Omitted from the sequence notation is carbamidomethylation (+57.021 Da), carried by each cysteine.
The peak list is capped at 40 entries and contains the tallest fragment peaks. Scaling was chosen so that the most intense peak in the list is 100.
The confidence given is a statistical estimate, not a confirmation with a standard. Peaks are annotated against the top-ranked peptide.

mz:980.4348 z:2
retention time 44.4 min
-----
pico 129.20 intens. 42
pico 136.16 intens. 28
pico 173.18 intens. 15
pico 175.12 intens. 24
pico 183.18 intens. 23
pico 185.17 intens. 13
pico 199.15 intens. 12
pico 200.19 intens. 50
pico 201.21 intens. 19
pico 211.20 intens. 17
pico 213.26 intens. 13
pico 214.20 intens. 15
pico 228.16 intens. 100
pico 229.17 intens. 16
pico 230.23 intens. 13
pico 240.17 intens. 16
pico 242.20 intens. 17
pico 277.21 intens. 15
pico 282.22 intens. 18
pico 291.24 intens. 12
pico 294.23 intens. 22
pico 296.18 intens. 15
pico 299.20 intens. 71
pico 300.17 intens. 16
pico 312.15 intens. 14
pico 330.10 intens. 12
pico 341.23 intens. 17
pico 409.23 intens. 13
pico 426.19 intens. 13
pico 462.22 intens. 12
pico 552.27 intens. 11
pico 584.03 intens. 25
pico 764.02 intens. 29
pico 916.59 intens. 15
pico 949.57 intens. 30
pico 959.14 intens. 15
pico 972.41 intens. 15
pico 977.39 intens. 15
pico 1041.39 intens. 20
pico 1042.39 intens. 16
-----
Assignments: {"294.23": "y2+ +M(ox)K", "552.27": "y4+ +EE", "228.16": "b2+ +NL", "299.20": "b3+ +A", "129.20": "y1-H2O+", "277.21": "y2-NH3+", "211.20": "b2-NH3+", "282.22": "b3-NH3+", "200.19": "a2+"}
Ranked matches:
#1 NLALGTDGIGSDM(ox)FEEM(ox)K (0.60)
#2 something else (0.40)

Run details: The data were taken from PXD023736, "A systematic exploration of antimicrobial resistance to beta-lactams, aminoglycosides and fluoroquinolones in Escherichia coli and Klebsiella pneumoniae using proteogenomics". Species sampled: Escherichia coli. Clinical Escherichia coli and Klebsiella pneumoniae isolates were profiled by whole genome sequencing, broth microdilution susceptibility testing and shotgun proteomics to see which antimicrobial resistance proteins can be detected by LC-MS/MS and explain resistance to beta-lactams, aminoglycosides and fluoroquinolones. Protein abundances, including porins, were compared between resistant and susceptible isolates. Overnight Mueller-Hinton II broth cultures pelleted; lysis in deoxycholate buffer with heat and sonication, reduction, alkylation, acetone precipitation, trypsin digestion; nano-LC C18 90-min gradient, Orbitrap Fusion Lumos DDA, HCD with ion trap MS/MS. The sample: material: cell pellet; medium: Mueller-Hinton II broth; time: overnight culture. Enzymatic digestion was performed using trypsin. MS/MS on Orbitrap Fusion Lumos, fragmentation by HCD. MS2 resolution: low (0.5 m/z tolerance).